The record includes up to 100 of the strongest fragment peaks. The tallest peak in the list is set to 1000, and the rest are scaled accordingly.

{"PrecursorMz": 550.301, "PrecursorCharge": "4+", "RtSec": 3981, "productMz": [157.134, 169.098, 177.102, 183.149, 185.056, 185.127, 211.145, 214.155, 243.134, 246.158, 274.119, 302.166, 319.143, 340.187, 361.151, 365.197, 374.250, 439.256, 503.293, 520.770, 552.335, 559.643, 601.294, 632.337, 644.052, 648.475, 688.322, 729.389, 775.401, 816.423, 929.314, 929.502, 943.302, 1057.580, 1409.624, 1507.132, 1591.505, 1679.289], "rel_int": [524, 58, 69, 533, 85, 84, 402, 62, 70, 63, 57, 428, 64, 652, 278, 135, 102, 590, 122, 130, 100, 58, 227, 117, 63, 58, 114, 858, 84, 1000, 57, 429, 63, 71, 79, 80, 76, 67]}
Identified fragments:
ion	m/z
y3 +ARK	374.250
y4 +E	503.293
y5 +E	632.337
y6 +P	729.389
y6^2+	365.197
y7 +S	816.423
y8 +I	929.502
b2 +AL	185.127
y9-NH3^2+	520.770
a2	157.134
int(LP-CO)	183.149
int(LP)	211.145
int(LE)	243.134
int(PLE)	340.187
int(PLEV)	439.256
int(PLEVI)	552.335
Call: ALPLEVISNGFQISPEEARK, good, 90%
Mods: none; Formula: C98H160N26O31; Theoretical neutral mass: 2197.1743 Da; Intensity explained: 72%; Bonds covered: 7 of 19; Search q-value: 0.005; Measured neutral mass: 2197.175 Da

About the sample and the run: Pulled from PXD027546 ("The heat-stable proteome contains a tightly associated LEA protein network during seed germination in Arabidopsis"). The sample under study is from Arabidopsis thaliana. The sample: strain: Col-0; genotype: wild type; extract: heat-stable protein fraction. The digestion used trypsin. The peptide ions were fragmented by HCD; the mass spectrometer was Q Exactive HF.